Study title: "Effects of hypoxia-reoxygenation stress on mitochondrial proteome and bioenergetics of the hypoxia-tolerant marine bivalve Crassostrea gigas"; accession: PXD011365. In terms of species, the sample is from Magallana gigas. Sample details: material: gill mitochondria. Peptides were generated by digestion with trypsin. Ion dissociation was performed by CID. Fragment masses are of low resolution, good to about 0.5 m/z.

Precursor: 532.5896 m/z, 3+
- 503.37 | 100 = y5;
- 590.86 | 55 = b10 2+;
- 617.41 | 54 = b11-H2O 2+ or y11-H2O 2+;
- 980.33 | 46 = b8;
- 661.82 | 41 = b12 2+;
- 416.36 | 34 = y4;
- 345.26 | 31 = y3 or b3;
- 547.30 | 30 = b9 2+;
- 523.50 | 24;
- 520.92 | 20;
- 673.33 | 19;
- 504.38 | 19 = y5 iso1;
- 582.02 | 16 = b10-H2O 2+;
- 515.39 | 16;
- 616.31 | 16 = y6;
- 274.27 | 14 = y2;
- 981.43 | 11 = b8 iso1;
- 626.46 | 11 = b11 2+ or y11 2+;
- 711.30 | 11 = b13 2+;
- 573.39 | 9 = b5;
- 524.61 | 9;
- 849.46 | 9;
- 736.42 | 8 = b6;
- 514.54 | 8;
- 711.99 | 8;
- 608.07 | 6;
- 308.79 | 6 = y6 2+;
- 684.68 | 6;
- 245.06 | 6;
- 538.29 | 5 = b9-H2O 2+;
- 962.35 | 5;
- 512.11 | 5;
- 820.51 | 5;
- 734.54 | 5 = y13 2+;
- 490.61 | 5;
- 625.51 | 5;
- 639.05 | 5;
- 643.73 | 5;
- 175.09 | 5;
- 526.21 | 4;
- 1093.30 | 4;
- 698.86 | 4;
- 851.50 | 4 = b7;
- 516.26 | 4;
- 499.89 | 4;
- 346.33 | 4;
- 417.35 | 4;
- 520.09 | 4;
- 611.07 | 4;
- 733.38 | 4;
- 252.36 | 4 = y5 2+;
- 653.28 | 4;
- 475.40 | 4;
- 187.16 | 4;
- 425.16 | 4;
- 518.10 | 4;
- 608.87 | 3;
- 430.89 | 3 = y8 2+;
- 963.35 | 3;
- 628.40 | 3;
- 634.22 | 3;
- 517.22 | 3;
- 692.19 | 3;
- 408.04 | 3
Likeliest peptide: QSELDYDEISAAVR
Probability correct: 99%
Not ruled out: none in contention
Mods: none
Chemical formula: C67H106N18O27
Mass error: -0.3 ppm
Matched intensity: 68%
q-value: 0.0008
Neutral mass: 1594.747 Da
Stretches of unproven order: S2-D5